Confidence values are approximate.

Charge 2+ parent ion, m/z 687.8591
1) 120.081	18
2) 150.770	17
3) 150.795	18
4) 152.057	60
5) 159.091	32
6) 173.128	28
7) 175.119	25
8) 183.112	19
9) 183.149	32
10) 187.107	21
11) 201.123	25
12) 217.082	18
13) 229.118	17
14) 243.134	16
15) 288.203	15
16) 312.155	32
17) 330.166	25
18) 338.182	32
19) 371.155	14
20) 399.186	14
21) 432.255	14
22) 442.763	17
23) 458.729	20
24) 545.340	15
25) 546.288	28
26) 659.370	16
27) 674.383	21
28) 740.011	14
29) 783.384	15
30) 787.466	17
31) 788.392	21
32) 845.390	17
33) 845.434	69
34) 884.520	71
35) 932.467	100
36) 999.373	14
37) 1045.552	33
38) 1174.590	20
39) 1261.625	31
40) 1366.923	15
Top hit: ISELSGELEELR, 0.99
Modified residues: none | Mass error: -0.1 ppm | Cleavages seen: 9 of 11 | Neutral mass: 1373.704 Da | Order not fixed by the main ion series: G6-E7
Fragment matches: a2 173.128; y1 175.119; b2-18 183.112; b2 201.123; int. SE 217.082; int. EL 243.134; y2 288.203; b3-18 312.155; b3 330.166; y4 546.288; y5 659.370; y7 845.434; y8 932.467; y9 1045.552; y10 1174.590; y11 1261.625

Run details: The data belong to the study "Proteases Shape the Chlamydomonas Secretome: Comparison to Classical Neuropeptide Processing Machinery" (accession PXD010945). Sample organism: Chlamydomonas reinhardtii. Experimental condition: material: soluble secretome of mating gametes; extract: SDS-PAGE gel slice, tryptic digest. Digestion enzyme: trypsin. Run on Orbitrap Fusion.